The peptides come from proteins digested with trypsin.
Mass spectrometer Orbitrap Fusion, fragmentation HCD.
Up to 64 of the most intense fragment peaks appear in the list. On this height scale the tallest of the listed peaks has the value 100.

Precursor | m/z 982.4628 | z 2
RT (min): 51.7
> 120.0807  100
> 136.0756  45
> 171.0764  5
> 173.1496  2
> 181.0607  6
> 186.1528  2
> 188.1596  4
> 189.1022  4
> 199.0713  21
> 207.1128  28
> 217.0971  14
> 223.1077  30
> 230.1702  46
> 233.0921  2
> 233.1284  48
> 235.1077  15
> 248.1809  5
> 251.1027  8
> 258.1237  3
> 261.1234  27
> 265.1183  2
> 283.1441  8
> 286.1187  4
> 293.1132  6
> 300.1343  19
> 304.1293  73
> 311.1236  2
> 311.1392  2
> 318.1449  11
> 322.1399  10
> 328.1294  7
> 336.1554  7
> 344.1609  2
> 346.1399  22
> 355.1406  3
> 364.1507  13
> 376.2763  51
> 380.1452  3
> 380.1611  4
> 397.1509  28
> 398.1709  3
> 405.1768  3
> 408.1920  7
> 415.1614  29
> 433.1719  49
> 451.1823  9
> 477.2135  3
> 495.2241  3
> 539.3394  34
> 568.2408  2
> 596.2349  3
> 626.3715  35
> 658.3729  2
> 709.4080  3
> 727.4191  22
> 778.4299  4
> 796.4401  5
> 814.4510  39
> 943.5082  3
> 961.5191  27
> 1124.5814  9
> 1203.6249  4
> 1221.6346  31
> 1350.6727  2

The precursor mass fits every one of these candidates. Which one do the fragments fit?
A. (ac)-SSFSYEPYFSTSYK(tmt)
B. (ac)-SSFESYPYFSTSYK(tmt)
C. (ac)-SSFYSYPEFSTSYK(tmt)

A
Ion matches (b and y): 11 for A, 9 for B and 8 for C.

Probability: 99%
Interpreted peaks: immonium F = 120.0807 | immonium Y = 136.0756 | b2-H2O+ = 199.0713 | int. SF-CO = 207.1128 | int. SF-H2O = 217.0971 | int. SY-CO = 223.1077 | whole tag = 230.1702 | int. SY-H2O = 233.0921 | int. PY-CO = 233.1284 | int. SF = 235.1077 | int. SY = 251.1027 | int. PY = 261.1234 | int. YE-CO = 265.1183 | int. YF-CO = 283.1441 | int. YE = 293.1132 | int. SFS-H2O = 304.1293 | int. YF = 311.1392 | int. SFS = 322.1399 | a3+ = 336.1554 | b3-H2O+ = 346.1399 | b3+ = 364.1507 | y1+ = 376.2763 | int. SYE = 380.1452 | int. FSY-H2O = 380.1611 | int. FSY = 398.1709 | int. PYF = 408.1920 | b4-H2O+ = 433.1719 | b4+ = 451.1823 | int. PYFS = 495.2241 | y2+ = 539.3394 | b5-H2O+ = 596.2349 | y3+ = 626.3715 | y4-H2O+ = 709.4080 | y4+ = 727.4191 | y5-H2O+ = 796.4401 | y5+ = 814.4510 | y6-H2O+ = 943.5082 | y6+ = 961.5191 | y7+ = 1124.5814 | y8-H2O+ = 1203.6249 | y8+ = 1221.6346 | y9+ = 1350.6727